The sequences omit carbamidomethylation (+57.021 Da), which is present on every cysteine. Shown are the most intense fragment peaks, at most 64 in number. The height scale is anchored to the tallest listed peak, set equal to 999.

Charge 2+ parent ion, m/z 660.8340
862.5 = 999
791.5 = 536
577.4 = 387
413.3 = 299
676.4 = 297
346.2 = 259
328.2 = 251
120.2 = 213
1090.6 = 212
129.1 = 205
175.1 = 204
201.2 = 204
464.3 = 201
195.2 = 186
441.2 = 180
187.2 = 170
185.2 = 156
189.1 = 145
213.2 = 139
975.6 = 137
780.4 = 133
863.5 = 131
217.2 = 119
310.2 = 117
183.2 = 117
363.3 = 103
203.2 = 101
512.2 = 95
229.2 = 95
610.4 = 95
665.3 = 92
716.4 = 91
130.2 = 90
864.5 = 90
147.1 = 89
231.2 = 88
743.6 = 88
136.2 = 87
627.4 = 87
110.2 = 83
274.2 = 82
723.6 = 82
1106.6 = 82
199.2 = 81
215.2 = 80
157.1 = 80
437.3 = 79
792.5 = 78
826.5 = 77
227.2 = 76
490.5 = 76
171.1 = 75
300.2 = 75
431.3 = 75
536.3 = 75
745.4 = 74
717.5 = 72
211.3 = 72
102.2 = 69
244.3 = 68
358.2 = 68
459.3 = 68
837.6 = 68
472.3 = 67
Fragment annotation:
y(1) 175.1
y(3) 363.3
y(4) 464.3
y(5) 577.4
y(6) 676.4
y(7) 791.5
y(8) 862.5
y(9) 975.6
y(10) 1090.6
b(2) 231.2
b(3) 346.2
b(4) 459.3
y(1)-H2O 157.1
b(2)-H2O 213.2
b(3)-H2O 328.2
b(4)-H2O 441.2
b(5)-H2O 512.2
b(6)-H2O 627.4
a(1) 102.2
a(2) 203.2
a(4) 431.3
a(7) 716.4
y(7) M+1 792.5
y(8) M+1 863.5
Best candidate: ETDIADVLTSTR
Assignment confidence: 99%
Modified residues: none
Formula: C54H93N15O23
Share of listed intensity explained: 53%
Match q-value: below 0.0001

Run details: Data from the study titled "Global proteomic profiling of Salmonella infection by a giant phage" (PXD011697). The sample: organism: Salmonella enterica serovar Typhimurium; material: cells; medium: M9CA medium with glucose. The sample was digested using trypsin. The spectra were recorded on Orbitrap Fusion Lumos. Low-resolution MS/MS; allow 0.5 m/z on fragment masses.